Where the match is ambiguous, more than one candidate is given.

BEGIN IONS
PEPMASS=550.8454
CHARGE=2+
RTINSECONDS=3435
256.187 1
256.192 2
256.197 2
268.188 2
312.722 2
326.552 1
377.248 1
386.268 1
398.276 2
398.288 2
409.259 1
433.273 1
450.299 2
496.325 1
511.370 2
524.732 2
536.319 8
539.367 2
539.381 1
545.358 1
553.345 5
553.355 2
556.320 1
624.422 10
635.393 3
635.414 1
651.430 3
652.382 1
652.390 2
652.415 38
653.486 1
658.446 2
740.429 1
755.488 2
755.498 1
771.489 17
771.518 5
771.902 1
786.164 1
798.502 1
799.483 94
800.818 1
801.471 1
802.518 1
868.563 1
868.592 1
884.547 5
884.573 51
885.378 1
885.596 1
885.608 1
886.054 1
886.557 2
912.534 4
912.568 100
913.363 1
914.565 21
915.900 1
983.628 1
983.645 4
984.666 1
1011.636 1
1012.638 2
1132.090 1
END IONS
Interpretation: [Acetyl]-ALLRGVFIVA (prob. 99%)
PTMs: acetylation on the N-terminus
Chemical formula: C53H89N13O12
Matched intensity: 76%
Bond coverage: 6 of 9
Protein match: 3-ketoacyl-CoA thiolase, mitochondrial (Acaa2, Q8BWT1)
Location: 2-11
Organism: Mus musculus
Stretches of unproven order: A1-R4
Interpreted peaks:
* 912.568 = b8
* 799.483 = b7
* 884.573 = a8
* 652.415 = b6
* 771.489 = a7
* 624.422 = a6
* 536.319 = b5-NH3
* 553.345 = b5
* 983.645 = a9
* 635.393 = b6-NH3
* 496.325 = b4
* 1011.636 = b9

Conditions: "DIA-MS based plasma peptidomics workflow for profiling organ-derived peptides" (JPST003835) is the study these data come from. Taxonomy: Mus musculus. The sample: material: liver; extract: endogenous peptide extract. No protease was used to prepare these peptides. The mass spectrometer was timsTOF HT.